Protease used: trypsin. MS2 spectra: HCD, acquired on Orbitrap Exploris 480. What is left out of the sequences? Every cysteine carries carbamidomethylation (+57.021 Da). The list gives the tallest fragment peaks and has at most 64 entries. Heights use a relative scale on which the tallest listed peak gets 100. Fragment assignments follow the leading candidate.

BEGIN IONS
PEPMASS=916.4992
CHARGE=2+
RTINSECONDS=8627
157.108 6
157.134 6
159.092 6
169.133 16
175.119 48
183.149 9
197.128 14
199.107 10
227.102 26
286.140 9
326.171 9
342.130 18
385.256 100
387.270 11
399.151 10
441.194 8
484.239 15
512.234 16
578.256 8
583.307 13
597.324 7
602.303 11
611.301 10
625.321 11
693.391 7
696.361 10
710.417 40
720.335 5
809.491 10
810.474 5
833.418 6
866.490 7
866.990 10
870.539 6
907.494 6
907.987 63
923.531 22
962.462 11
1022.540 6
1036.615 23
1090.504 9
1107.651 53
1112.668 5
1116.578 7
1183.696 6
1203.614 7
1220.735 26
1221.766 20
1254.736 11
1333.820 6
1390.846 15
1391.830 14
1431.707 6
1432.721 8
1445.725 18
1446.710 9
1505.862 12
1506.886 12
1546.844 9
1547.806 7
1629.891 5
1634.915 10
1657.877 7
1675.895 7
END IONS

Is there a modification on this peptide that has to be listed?
No, nothing to report.

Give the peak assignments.
157.108 = y1-H2O; 175.119 = y1; 387.270 = y3; 578.256 = b4; 602.303 = b10++; 720.335 = b6; 833.418 = b7; 870.539 = y7; 907.494 = parent-H2O++; 907.987 = parent-NH3++; 962.462 = b8; 1090.504 = b9; 1112.668 = y9; 1183.696 = y10; 1254.736 = y11; 1445.725 = b12; 1546.844 = y13; 1629.891 = a14; 1657.877 = b14; 1675.895 = y14

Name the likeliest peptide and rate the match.
REYEAALEQLLEIVR
Est. probability: 99%
Competing matches: none

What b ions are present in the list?
b4, b6, b7, b8, b9, b10, b12 and b14.

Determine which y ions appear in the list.
y1, y3, y7, y9, y10, y11, y13 and y14.

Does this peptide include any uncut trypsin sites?
1 missed: after R1.

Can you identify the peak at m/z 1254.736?
m/z 1254.736 is identified as y11, representing the last 11 residues (AALEQLLEIVR), charge 1+.